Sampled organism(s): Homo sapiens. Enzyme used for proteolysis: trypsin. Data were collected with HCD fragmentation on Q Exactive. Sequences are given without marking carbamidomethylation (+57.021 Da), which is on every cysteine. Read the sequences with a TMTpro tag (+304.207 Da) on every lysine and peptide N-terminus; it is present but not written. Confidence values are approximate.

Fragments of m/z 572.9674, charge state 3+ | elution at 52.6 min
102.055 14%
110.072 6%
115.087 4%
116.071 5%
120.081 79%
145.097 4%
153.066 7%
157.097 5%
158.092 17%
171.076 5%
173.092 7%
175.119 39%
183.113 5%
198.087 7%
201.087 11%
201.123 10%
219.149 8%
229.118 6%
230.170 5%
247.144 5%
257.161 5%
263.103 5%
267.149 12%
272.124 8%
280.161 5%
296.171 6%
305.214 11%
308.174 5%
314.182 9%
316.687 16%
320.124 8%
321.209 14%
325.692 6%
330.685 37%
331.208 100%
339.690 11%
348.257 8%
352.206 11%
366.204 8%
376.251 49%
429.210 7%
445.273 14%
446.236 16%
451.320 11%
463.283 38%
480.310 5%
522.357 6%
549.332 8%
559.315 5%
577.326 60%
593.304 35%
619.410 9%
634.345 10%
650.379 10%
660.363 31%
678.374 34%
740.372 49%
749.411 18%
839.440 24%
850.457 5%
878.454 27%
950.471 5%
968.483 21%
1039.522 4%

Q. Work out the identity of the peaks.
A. E immonium (102.055), F immonium (120.081), internal TA-CO (145.097), internal GV (157.097), y1-NH3+ (158.092), internal TA (173.092), y1+ (175.119), internal AE (201.087), internal EV-CO (201.123), internal VF-CO (219.149), internal EV (229.118), internal VF (247.144), y2-NH3+ (257.161), internal FD (263.103), internal DGV (272.124), tag ion (305.214), y3-NH3+ (314.182), internal FDG (320.124), y3+ (331.208), a1+ (348.257), b1+ (376.251), y4-NH3+ (429.210), b2-H2O+ (445.273), y4+ (446.236), b2+ (463.283), a3+ (549.332), b3-H2O+ (559.315), b3+ (577.326), y5+ (593.304), a4+ (650.379), b4-H2O+ (660.363), b4+ (678.374), y6+ (740.372), b5+ (749.411), y7+ (839.440), a6+ (850.457), b6+ (878.454), y8-H2O+ (950.471), y8+ (968.483), y9+ (1039.522)

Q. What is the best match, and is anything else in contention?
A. {"ASNTAEVFFDGVR": "confident, 99%"}

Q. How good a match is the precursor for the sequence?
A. The theoretical m/z is 572.9674, which gives an error of 0.0 ppm.

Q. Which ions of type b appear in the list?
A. b1, b2, b3, b4, b5 and b6.

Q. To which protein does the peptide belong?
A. Very long-chain specific acyl-CoA dehydrogenase, mitochondrial (ACADVL, P49748), residues 304 to 316.